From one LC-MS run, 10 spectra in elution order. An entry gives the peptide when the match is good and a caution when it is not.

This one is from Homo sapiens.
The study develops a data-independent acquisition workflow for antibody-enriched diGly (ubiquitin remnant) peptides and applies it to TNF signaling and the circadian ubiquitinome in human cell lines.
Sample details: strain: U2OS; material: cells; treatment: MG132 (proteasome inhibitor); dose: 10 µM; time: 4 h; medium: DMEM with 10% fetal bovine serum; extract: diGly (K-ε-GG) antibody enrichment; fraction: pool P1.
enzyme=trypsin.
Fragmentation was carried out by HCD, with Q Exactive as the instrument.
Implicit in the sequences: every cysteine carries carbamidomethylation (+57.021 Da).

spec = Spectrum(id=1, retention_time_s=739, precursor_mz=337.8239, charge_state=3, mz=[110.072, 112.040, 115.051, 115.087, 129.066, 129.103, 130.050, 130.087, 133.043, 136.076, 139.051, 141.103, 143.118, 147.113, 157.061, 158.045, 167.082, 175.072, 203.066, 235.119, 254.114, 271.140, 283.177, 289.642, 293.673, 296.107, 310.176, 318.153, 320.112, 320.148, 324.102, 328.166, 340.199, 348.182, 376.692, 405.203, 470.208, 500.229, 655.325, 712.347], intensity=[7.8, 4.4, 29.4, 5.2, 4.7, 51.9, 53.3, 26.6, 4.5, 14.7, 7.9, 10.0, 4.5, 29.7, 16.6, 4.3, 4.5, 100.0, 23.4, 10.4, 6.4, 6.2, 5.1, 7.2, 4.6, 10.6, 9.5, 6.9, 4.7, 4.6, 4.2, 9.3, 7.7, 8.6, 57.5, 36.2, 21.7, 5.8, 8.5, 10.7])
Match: DSPK[GG]CYK (99%)
Fragment assignments: 147.113 = y1+, 310.176 = y2+, 470.208 = y3+, 712.347 = y4+, 405.203 = y5++, 203.066 = b2+, 129.103 = y1-H2O+, 130.087 = y1-NH3+, 175.072 = a2+, 296.107 = internal CY-CO, 324.102 = internal CY, 340.199 = internal PK[GG], 500.229 = internal PK[GG]C, 133.043 = C(cam) immonium, 136.076 = Y immonium

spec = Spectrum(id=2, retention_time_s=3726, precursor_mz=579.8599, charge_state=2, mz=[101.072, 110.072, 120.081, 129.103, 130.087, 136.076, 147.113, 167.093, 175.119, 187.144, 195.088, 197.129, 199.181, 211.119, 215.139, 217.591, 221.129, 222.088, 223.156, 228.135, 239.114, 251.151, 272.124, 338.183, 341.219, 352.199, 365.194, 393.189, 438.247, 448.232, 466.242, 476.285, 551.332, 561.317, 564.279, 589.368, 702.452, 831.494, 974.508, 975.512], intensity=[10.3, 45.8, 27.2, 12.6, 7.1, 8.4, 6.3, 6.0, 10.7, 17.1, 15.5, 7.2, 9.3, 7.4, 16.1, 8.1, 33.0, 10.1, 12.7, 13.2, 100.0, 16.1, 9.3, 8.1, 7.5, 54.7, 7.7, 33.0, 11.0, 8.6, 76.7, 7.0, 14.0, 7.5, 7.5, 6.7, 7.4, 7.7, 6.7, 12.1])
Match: ITIEILK[GG]SK (90%)
Fragment assignments: 147.113 = y1+, 476.285 = y3+, 589.368 = y4+, 702.452 = y5+, 831.494 = y6+, 215.139 = b2+, 129.103 = y1-H2O+, 130.087 = y1-NH3+, 197.129 = b2-H2O+, 187.144 = a2+

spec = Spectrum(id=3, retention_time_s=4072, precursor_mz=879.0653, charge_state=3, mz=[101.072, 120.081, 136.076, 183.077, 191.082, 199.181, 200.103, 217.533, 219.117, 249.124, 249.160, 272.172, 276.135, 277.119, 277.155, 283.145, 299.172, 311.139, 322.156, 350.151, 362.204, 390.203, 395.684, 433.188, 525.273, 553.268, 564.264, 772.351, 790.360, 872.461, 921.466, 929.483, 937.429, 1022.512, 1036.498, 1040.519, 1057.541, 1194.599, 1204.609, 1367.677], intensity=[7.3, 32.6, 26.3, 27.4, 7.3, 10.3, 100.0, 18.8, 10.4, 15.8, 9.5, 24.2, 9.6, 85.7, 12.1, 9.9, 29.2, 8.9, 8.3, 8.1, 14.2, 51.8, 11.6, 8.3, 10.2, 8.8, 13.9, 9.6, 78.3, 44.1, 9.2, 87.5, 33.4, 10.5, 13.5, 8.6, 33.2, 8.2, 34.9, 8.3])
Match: AQVYNK[GG]QDYDLM[Oxidation]VFPESDSQK (90%)
Fragment assignments: 362.204 = y3+, 564.264 = y5+, 790.360 = y7+, 395.684 = y7++, 937.429 = y8+, 1036.498 = y9+, 200.103 = b2+, 299.172 = b3+, 772.351 = y7-H2O+, 183.077 = b2-NH3+, 101.072 = Q immonium, 120.081 = F immonium, 136.076 = Y immonium

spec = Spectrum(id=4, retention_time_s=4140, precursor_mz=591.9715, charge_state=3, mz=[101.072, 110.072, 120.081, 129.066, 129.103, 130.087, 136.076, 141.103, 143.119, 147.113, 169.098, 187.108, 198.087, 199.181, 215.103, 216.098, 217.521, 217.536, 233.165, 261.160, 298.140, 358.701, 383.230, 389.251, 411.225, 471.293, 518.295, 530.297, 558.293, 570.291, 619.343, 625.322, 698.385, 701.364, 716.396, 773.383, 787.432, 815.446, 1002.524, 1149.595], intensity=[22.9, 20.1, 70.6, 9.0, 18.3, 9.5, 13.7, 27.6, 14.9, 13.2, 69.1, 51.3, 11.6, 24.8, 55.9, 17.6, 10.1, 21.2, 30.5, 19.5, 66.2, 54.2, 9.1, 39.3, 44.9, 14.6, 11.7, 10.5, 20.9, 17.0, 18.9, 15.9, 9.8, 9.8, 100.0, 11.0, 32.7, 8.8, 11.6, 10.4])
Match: VDPAELFSQAPTEK[GG]K (99%)
Fragment assignments: 147.113 = y1+, 389.251 = y2+, 518.295 = y3+, 619.343 = y4+, 716.396 = y5+, 358.701 = y5++, 787.432 = y6+, 1002.524 = y8+, 1149.595 = y9+, 215.103 = b2+, 625.322 = b6+, 129.103 = y1-H2O+, 130.087 = y1-NH3+, 698.385 = y5-H2O+, 187.108 = a2+, 141.103 = internal PA-CO, 169.098 = internal PA, 198.087 = internal SQ-H2O, 216.098 = internal SQ, 233.165 = internal LF-CO, 261.160 = internal LF, 298.140 = internal PAE, 411.225 = internal PAEL, 558.293 = internal PAELF, 570.291 = internal PTEK[GG], 101.072 = Q immonium, 120.081 = F immonium

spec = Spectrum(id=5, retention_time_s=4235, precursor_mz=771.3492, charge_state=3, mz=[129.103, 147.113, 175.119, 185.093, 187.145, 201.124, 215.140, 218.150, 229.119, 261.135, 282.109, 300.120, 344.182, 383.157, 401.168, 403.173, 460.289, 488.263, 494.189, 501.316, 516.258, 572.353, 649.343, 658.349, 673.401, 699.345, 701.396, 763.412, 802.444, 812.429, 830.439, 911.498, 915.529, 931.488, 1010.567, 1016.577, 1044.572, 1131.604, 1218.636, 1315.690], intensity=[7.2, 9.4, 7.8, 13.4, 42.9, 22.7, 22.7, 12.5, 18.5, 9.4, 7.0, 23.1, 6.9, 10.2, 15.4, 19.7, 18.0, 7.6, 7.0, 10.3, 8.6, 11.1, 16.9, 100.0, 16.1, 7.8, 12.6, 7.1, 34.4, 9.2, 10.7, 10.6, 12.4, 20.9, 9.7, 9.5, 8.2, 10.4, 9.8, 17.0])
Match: DM[Oxidation]TK[GG]GGCCEVITEEAAAALR (90%)
Fragment assignments: 175.119 = y1+, 501.316 = y5+, 572.353 = y6+, 701.396 = y7+, 830.439 = y8+, 931.488 = y9+, 1044.572 = y10+, 812.429 = y8-H2O+, 300.120 = b3-CH4SO+

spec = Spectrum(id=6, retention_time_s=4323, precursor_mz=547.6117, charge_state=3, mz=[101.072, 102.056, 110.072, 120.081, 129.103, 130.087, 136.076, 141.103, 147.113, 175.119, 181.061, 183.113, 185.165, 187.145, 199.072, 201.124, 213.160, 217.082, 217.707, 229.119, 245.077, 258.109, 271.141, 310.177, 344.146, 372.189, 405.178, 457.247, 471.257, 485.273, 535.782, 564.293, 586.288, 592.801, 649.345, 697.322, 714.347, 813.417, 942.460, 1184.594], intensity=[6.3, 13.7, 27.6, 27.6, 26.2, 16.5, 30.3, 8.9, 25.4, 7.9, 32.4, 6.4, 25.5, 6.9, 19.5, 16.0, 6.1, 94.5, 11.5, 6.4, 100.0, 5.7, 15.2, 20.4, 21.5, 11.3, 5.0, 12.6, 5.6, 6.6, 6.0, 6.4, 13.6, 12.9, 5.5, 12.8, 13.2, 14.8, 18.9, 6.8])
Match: DEVIK[GG]EVQEFYK (99%)
Fragment assignments: 147.113 = y1+, 310.177 = y2+, 457.247 = y3+, 586.288 = y4+, 714.347 = y5+, 813.417 = y6+, 942.460 = y7+, 649.345 = y9++, 245.077 = b2+, 344.146 = b3+, 129.103 = y1-H2O+, 130.087 = y1-NH3+, 697.322 = y5-NH3+, 217.082 = a2+, 185.165 = internal VI-CO, 201.124 = internal EV-CO, 213.160 = internal VI, 229.119 = internal EV, 258.109 = internal QE, 372.189 = internal K[GG]E, 405.178 = internal QEF, 471.257 = internal K[GG]EV, 485.273 = internal IK[GG]E, 101.072 = Q immonium, 102.056 = E immonium, 120.081 = F immonium, 136.076 = Y immonium

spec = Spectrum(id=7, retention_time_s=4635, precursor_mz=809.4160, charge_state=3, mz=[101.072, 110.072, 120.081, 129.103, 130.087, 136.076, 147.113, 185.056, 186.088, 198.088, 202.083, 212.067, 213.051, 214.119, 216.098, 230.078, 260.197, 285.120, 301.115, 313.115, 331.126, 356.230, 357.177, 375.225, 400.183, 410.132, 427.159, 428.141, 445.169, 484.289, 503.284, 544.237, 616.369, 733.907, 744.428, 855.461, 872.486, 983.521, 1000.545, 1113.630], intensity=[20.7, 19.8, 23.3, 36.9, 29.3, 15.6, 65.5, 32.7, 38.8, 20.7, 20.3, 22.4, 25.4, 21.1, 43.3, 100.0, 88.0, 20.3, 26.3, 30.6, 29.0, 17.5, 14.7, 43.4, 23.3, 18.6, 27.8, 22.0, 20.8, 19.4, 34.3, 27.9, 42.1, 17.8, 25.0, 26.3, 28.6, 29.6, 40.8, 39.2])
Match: DNTNVNADVQK[GG]LQQQLQDIK (99%)
Fragment assignments: 147.113 = y1+, 260.197 = y2+, 375.225 = y3+, 503.284 = y4+, 616.369 = y5+, 744.428 = y6+, 872.486 = y7+, 1000.545 = y8+, 1113.630 = y9+, 230.078 = b2+, 331.126 = b3+, 445.169 = b4+, 544.237 = b5+, 129.103 = y1-H2O+, 130.087 = y1-NH3+, 855.461 = y7-NH3+, 983.521 = y8-NH3+, 733.907 = y11-NH3++, 212.067 = b2-H2O+, 213.051 = b2-NH3+, 313.115 = b3-H2O+, 427.159 = b4-H2O+, 428.141 = b4-NH3+, 202.083 = a2+, 186.088 = internal NA, 198.088 = internal NT-H2O, 214.119 = internal NV, 216.098 = internal NT, 301.115 = internal NAD, 356.230 = internal K[GG]L, 357.177 = internal LQD, 400.183 = internal VNAD, 484.289 = internal QK[GG]L, 101.072 = Q immonium

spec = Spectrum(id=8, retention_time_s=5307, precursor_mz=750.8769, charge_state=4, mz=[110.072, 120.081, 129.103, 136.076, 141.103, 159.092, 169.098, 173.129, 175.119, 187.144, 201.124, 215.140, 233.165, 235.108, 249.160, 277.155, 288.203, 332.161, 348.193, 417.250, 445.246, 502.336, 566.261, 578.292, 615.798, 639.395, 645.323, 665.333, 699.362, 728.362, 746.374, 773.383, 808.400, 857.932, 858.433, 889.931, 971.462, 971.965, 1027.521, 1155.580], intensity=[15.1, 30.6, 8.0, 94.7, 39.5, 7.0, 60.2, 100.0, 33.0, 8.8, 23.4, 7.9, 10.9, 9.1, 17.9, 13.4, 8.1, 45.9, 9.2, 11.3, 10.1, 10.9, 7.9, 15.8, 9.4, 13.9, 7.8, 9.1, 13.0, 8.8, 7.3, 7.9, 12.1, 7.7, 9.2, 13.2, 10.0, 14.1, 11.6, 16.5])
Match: SIPAYLAETLYYAM[Oxidation]K[GG]GAGTDDHTLIR (90%)
Fragment assignments: 175.119 = y1+, 288.203 = y2+, 502.336 = y4+, 639.395 = y5+, 1027.521 = y9+, 1155.580 = y11+, 578.292 = y11++, 699.362 = y12++, 808.400 = y14++, 889.931 = y15++, 971.462 = y16++, 201.124 = b2+, 857.932 = y15-CH4SO++, 173.129 = a2+, 746.374 = parent-H2O++++, 141.103 = internal PA-CO, 169.098 = internal PA, 187.144 = internal TL-CO, 215.140 = internal TL, 235.108 = internal AY, 249.160 = internal YL-CO, 277.155 = internal YL, 332.161 = internal PAY, 348.193 = internal AYL, 445.246 = internal IPAY, 645.323 = internal PAYLAE, 110.072 = H immonium, 136.076 = Y immonium, 858.433 = y15-CH4SO++ iso1, 971.965 = y16++ iso1

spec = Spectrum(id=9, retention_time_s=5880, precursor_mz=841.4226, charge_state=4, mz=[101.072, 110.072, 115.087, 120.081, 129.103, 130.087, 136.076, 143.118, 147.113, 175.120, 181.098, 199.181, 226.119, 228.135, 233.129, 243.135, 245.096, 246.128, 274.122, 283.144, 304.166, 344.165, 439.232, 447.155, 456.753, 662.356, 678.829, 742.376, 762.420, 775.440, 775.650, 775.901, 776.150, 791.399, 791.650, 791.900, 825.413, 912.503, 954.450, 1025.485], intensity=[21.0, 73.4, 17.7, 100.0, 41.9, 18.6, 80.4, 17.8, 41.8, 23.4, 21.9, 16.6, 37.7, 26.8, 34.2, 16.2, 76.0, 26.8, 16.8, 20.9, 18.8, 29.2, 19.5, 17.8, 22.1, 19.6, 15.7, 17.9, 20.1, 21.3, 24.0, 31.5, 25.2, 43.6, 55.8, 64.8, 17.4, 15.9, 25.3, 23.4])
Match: DK[GG]DVGILVNNVGVFYPYPQYFTQLSEDK (40%); alternatively DKDVGILVNNVGVFYPYPQYFTQLSEDK[GG] (10%); alternatively QVVAWHRPYCVDLEESTFSHLRSFLER as its M+1 isotope (5%); alternatively something unlisted (45%)
Fragment assignments for the leading candidate: 147.113 = y1+, 742.376 = b6+, 129.103 = y1-H2O+, 130.087 = y1-NH3+, 954.450 = y15-H2O++, 304.166 = internal GVF, 101.072 = Q immonium, 120.081 = F immonium, 136.076 = Y immonium

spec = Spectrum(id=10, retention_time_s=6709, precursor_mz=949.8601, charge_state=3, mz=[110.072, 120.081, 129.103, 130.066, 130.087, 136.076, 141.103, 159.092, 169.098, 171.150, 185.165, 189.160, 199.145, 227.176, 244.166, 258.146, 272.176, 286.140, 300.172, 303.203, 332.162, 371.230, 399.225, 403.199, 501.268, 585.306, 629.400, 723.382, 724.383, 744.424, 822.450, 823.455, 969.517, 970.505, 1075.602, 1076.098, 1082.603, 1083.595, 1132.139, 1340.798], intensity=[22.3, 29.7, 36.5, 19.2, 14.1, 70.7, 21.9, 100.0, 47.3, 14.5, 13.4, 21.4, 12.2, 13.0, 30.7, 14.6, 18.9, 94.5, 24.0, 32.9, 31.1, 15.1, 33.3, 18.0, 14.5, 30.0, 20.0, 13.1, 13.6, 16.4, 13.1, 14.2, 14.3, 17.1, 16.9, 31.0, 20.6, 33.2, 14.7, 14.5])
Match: GDILWIAMAGTHQIWALLLDSGKLPK (90%)
Fragment assignments: 244.166 = y2+, 629.400 = y6+, 744.424 = y7+, 1340.798 = y12+, 1075.602 = y20++, 1132.139 = y21++, 286.140 = b3+, 399.225 = b4+, 585.306 = b5+, 129.103 = y1-H2O+, 130.087 = y1-NH3+, 258.146 = a3+, 371.230 = a4+, 227.176 = internal IL, 272.176 = internal LW-CO, 300.172 = internal LW, 110.072 = H immonium, 159.092 = W immonium, 1076.098 = y20++ iso1